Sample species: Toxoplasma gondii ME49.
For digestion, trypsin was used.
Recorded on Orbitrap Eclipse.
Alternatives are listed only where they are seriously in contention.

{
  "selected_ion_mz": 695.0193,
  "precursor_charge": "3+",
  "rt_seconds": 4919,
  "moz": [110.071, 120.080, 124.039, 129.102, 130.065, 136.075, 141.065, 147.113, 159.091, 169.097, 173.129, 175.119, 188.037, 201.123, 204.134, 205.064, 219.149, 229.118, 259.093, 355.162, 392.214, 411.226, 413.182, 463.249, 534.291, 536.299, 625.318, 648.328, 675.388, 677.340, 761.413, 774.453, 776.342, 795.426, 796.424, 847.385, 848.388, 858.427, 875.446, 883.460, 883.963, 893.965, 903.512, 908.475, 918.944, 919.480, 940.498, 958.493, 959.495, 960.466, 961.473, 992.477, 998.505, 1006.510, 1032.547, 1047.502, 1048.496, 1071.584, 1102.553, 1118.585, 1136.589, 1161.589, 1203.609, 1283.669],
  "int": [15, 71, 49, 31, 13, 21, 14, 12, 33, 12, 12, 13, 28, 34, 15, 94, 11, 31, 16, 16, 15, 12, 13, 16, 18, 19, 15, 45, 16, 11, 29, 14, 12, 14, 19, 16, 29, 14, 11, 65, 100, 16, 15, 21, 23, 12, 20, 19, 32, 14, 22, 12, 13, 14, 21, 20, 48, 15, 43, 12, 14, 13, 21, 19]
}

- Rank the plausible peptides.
  GM(+15.99)LPAGEKFDLFLNAASTGK
Posterior probability: 0.90

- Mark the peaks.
  - 147.11: y1
- 204.13: y2
- 392.21: y4
- 463.25: y5
- 534.29: y6
- 648.33: y7
- 761.41: y8
- 908.48: y9
- 1136.59: y11
- 1283.67: y12
- 883.46: y17 2+
- 205.06: b2
- 129.10: y1-H2O
- 1118.59: y11-H2O
- 141.07: b2-CH4SO
- 960.47: b19-NH3 2+
- 355.16: internal PAGE
- 120.08: immonium F
- 883.96: y17 2+ isotope

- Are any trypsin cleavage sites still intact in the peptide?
  1, after K8.

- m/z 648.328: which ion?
  At m/z 648.328 the ion is y7, which denotes the last 7 residues (NAASTGK), charge 1+.

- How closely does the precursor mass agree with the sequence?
  A theoretical m/z of 695.0225 puts the error at -4.6 ppm.

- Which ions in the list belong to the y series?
  y1, y2, y4, y5, y6, y7, y8, y9, y11, y12 and y17.